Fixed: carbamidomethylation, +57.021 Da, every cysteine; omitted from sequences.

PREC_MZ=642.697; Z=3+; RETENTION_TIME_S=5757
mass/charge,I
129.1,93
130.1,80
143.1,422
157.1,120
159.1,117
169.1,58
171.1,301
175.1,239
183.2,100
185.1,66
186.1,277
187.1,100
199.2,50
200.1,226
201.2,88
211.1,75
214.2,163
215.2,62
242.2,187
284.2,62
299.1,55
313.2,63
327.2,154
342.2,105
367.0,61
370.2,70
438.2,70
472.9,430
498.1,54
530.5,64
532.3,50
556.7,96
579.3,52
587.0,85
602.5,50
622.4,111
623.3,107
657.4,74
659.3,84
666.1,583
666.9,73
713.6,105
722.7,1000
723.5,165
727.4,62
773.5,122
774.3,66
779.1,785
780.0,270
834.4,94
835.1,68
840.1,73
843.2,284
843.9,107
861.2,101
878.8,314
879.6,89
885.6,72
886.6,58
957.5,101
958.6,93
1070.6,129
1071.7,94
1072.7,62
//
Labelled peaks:
* 175.1 = y1
* 602.5 = y5
* 659.3 = y6
* 472.9 = y8²⁺
* 530.5 = y9²⁺
* 587.0 = y10²⁺
* 622.4 = y11²⁺
* 666.1 = y12²⁺
* 722.7 = y13²⁺
* 779.1 = y14²⁺
* 843.2 = y15²⁺
* 878.8 = y16²⁺
* 171.1 = b2
* 242.2 = b3
* 370.2 = b4
* 157.1 = y1-H2O
* 713.6 = y13-H2O²⁺
* 579.3 = b6-NH3
* 143.1 = a2
* 214.2 = a3
* 342.2 = a4 or b7²⁺
Candidates, best first:
1. GLAQLLSAIDREGVTNIR (99%)
Modified residues: none; Calculated monoisotopic mass: 1925.0694 Da; Explained intensity: 57%; Cleavages seen: 12 of 17; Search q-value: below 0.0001; Neutral mass: 1925.069 Da; Residues whose order the peaks leave open: G1-L2, R11-E12, V14-I17

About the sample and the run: Sample: Mycolicibacterium smegmatis. The proteins were cleaved with trypsin. Instrument | Orbitrap Fusion. Fragment masses are of low resolution, good to about 0.5 m/z.